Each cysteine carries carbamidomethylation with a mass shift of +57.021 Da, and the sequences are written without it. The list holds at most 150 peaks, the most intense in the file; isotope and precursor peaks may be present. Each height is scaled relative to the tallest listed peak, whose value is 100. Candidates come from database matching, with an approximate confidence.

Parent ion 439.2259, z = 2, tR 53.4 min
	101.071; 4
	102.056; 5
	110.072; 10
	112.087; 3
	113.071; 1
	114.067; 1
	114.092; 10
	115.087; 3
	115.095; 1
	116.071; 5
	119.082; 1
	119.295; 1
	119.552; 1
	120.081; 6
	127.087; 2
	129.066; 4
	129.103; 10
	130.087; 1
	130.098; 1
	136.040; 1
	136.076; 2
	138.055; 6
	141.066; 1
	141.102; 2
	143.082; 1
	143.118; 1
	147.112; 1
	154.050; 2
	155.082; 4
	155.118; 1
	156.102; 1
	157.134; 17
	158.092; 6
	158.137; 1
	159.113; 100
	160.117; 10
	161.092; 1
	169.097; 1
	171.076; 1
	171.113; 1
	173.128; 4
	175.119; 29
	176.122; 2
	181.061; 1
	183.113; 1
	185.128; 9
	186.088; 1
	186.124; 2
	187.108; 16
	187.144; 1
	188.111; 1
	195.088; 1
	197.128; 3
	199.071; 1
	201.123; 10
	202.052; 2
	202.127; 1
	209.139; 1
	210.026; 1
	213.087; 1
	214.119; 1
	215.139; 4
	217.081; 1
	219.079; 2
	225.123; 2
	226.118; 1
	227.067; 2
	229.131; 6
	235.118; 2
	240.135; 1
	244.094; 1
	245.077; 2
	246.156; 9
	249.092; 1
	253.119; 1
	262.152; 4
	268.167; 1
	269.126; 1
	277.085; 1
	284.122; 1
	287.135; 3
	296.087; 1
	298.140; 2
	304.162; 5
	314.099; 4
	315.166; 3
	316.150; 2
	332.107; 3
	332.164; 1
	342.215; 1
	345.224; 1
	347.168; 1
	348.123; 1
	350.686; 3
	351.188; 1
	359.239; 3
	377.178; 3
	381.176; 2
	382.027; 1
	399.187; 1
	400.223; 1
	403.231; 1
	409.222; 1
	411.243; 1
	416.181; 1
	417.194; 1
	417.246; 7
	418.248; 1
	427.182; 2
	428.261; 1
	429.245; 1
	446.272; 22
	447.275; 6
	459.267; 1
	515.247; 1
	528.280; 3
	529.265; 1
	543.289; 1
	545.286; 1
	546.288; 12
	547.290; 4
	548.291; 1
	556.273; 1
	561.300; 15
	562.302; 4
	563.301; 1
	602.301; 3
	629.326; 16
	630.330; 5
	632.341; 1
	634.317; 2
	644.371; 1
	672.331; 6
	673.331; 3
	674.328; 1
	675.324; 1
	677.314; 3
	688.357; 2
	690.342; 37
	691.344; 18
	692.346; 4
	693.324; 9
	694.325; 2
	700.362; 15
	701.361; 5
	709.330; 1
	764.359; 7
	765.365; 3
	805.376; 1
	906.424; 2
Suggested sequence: LAM[Oxidation]ELER
Reliability: near certain, 98%
Next best: none
Mods: oxidation on M3 | Chemical formula: C36H64N10O13S | Backbone bonds with an ion: 6 of 6 | Order not shown by the fragments: none
Peak identities:
immonium E: 102.056
immonium R-NH3: 112.087
a2: 157.134
y1-NH3: 158.092
a2 iso1: 158.137
y1: 175.119
y1 iso1: 176.122
b2: 185.128
b3-CH4SO: 268.167
y2-NH3: 287.135
y2: 304.162
y5-CH4SO²⁺: 315.166
b3: 332.164
y5²⁺: 347.168
internal-AM[Oxidation]E: 348.123
y3-NH3: 400.223
y3: 417.246
y3 iso1: 418.248
y4-H2O: 528.280
y4-NH3: 529.265
y4: 546.288
y4 iso1: 547.290
y4 iso2: 548.291
y5-CH4SO: 629.326
y5-CH4SO iso1: 630.330
y5: 693.324
y5 iso1: 694.325
y6-CH4SO: 700.362
y6-CH4SO iso1: 701.361
y6: 764.359
y6 iso1: 765.365
Apparently also in the isolation window: SVEDSIAR, charge 2, m/z 438.72; its peaks: b2 187.108, y2 246.156, b3 316.150, y3 359.239, y4 446.272, y5 561.300, y6 690.342

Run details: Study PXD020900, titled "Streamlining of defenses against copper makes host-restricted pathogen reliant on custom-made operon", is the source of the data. The origin of the sample is Bordetella bronchiseptica. Sample details: material: cells; medium: Stainer-Scholte medium. Digestion was done with trypsin. Note that the instrument was Q Exactive.